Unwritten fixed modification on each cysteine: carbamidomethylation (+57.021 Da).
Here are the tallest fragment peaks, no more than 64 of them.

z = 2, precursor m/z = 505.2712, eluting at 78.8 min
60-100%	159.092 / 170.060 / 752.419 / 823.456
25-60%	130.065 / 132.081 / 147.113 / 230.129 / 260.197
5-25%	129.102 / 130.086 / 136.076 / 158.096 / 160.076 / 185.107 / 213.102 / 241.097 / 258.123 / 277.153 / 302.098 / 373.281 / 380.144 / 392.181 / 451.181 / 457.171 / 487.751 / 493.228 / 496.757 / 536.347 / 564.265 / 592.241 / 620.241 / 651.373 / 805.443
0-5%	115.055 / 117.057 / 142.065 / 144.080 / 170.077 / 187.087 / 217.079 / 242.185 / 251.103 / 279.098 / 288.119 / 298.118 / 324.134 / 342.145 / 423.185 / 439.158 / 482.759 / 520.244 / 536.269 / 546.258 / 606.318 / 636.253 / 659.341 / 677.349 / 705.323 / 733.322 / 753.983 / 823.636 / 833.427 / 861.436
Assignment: WATDYLLK
Confidence: 0.90
Competing matches: WATDYLIK, probability 0.10
PTMs: none
Formula: C49H72N10O13
Calculated mass: 1008.5280 Da
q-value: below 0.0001
Neutral mass: 1008.528 Da
Assignments for the leading candidate: 147.113 [y1+]; 260.197 [y2+]; 373.281 [y3+]; 536.347 [y4+]; 651.373 [y5+]; 752.419 [y6+]; 823.456 [y7+]; 258.123 [b2+]; 129.102 [y1-H2O+]; 130.086 [y1-NH3+]; 242.185 [y2-H2O+]; 805.443 [y7-H2O+]; 230.129 [a2+]; 496.757 [p-NH3++]; 251.103 [DY-CO internal]; 277.153 [YL internal]; 279.098 [DY internal]; 288.119 [ATD internal]; 380.144 [TDY internal]; 392.181 [DYL internal]; 451.181 [ATDY internal]; 493.228 [TDYL internal]; 136.076 [Y immonium]; 159.092 [W immonium]

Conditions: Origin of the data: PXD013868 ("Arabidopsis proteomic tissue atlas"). Organism: Arabidopsis thaliana. Digested with trypsin. Instrument: Q Exactive HF; fragmentation: HCD.